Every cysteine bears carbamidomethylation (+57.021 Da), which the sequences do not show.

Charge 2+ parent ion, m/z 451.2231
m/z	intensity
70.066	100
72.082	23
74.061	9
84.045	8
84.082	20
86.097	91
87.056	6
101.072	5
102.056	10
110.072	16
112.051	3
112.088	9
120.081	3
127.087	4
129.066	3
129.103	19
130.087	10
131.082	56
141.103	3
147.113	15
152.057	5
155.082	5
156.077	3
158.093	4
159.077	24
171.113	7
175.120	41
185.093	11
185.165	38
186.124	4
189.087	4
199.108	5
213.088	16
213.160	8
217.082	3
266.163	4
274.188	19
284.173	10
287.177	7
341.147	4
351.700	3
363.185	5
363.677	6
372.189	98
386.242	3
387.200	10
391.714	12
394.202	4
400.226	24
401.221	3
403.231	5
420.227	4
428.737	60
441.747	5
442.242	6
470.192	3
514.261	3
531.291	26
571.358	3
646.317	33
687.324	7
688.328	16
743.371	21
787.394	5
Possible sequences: {"SAPDQEVR": "high"}
PTMs: none
Calculated monoisotopic mass: 900.4301 Da
Mass error: +1.7 ppm
Explained intensity: 53%
Backbone bonds with an ion: 6 of 7
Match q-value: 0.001
Species: Homo sapiens
Residues the ladder does not order: S1-A2
Marked peaks: 175.120 (y1+ +R), 274.188 (y2+ +V), 403.231 (y3+ +E), 531.291 (y4+ +Q), 646.317 (y5+ +D), 743.371 (y6+ +P), 372.189 (y6++), 159.077 (b2+ +SA), 158.093 (y1-NH3+), 514.261 (y4-NH3+), 363.185 (y6-H2O++), 363.677 (y6-NH3++), 131.082 (a2+), 185.093 (internal PD-CO), 213.088 (internal PD), 341.147 (internal PDQ), 470.192 (internal PDQE), 70.066 (Imm-P), 72.082 (Imm-V), 84.045 (Imm-E-H2O), 101.072 (Imm-Q), 102.056 (Imm-E), 112.088 (Imm-R-NH3)

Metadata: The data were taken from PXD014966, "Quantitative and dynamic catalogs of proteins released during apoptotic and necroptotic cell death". Source organism: Homo sapiens. Sample details: time: 1 h; method: label-free. The enzyme used for digestion was trypsin. Method used for fragmentation: HCD.